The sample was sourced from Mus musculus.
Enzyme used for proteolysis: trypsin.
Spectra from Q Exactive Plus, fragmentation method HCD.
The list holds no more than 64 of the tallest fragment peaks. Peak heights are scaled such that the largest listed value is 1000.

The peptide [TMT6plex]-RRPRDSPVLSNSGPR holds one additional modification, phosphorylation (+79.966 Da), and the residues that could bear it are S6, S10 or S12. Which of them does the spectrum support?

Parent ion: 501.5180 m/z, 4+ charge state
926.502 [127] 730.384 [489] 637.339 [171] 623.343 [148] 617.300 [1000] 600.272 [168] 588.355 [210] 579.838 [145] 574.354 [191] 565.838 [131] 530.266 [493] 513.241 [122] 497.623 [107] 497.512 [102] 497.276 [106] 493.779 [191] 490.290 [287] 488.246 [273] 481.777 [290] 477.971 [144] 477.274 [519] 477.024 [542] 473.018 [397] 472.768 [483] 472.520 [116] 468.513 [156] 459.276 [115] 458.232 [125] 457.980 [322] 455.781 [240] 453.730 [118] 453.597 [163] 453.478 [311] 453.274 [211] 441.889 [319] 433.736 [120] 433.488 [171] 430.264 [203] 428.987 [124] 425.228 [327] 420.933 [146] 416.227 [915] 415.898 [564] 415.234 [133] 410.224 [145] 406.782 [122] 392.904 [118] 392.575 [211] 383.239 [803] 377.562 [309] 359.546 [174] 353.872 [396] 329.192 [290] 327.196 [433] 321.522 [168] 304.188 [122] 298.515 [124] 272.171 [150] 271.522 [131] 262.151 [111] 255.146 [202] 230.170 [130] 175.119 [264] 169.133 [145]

site: S6 | peptide: [TMT6plex]-RRPRDS[Phospho]PVLSNSGPR. When tested against b8+++ at 425.228, y6 at 617.300 and y7 at 730.384, the placement at S6 holds and the placement at S10 does not. Evidence: y4 at 416.227, y5 at 530.266 and y6 at 617.300. Fits S6. Does not fit S12.

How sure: 0.99
Assignments: y1 = 175.12; whole tag = 230.17; y2-NH3 = 255.15; y2 = 272.17; b5+++ = 304.19; y3 = 329.19; y8++ = 415.23; y4 = 416.23; b8+++ = 425.23; b5++ = 455.78; parent-H3PO4++++ = 477.02; parent-H3PO4++++ isotope = 477.27; b6-H3PO4++ = 490.29; y5-NH3 = 513.24; y5 = 530.27; b8-H3PO4++ = 588.36; y6-NH3 = 600.27; y6 = 617.30; b8++ = 637.34; y7 = 730.38; y9 = 926.50